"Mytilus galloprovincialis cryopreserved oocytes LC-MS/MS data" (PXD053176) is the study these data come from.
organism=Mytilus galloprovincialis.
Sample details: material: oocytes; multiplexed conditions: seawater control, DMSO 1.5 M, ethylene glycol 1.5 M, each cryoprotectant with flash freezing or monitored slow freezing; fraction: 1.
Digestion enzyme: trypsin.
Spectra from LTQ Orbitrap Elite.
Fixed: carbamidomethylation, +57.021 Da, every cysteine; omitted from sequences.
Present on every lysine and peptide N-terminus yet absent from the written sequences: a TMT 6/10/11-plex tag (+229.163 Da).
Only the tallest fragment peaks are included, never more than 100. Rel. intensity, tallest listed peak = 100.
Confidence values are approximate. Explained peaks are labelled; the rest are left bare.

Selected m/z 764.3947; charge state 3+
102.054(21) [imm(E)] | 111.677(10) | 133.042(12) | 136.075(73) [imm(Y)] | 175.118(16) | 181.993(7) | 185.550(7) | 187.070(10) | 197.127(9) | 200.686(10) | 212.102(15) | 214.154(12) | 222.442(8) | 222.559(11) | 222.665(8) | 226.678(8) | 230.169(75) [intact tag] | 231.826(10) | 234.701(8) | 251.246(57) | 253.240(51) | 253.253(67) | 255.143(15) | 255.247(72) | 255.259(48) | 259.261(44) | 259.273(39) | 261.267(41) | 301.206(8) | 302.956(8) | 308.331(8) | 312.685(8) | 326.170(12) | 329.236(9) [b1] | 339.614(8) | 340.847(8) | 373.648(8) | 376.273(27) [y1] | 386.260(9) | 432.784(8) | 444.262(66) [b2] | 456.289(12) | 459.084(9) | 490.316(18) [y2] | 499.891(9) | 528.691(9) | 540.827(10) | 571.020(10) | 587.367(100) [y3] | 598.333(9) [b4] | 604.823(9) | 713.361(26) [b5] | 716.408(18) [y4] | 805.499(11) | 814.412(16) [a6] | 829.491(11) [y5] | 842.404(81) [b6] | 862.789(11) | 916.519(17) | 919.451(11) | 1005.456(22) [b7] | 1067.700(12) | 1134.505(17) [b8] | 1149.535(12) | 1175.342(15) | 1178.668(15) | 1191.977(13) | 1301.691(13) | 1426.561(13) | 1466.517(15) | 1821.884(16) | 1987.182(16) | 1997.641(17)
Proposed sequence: VDPGDEYEGATVIEPNK (confidence 0.99)
Mods: only the fixed ones; Chemical formula: C95[13C]8H161N21[15N]2O35; Explained intensity: 38%; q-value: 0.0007; Protein: DNA polymerase (MGAL_10B060659, A0A8B6BZI3); Protein positions: 188-204; Neutral mass: 2290.162 Da; Order not shown by the fragments: P3-G4, G9-V12